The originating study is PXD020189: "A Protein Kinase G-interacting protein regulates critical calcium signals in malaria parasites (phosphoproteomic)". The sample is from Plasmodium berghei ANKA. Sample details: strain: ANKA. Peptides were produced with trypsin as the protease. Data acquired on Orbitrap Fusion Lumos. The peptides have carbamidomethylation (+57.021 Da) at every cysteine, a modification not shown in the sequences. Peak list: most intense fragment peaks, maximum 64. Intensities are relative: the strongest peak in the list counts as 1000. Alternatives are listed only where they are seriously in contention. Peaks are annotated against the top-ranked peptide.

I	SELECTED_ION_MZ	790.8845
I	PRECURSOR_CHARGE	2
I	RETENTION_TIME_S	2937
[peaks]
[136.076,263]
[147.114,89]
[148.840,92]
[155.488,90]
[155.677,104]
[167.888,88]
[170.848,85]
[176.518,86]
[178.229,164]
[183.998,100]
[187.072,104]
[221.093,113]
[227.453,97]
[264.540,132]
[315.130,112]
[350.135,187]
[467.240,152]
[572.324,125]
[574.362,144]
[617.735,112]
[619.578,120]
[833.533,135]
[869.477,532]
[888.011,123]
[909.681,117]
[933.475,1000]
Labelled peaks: 136.076: imm. Y, 147.114: y1, 187.072: GE internal, 221.093: b2, 315.130: GEQ internal, 350.135: b3, 467.240: y8²⁺, 574.362: y5, 869.477: y8-CH4SO, 933.475: y8
Best hit: YGEQGLPM(ox)DTINVK, probability 0.90
Calculated monoisotopic mass: 1579.7552 Da
Precursor mass error: -0.5 ppm
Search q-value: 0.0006
Protein's organism: Plasmodium berghei
Precursor neutral mass: 1579.754 Da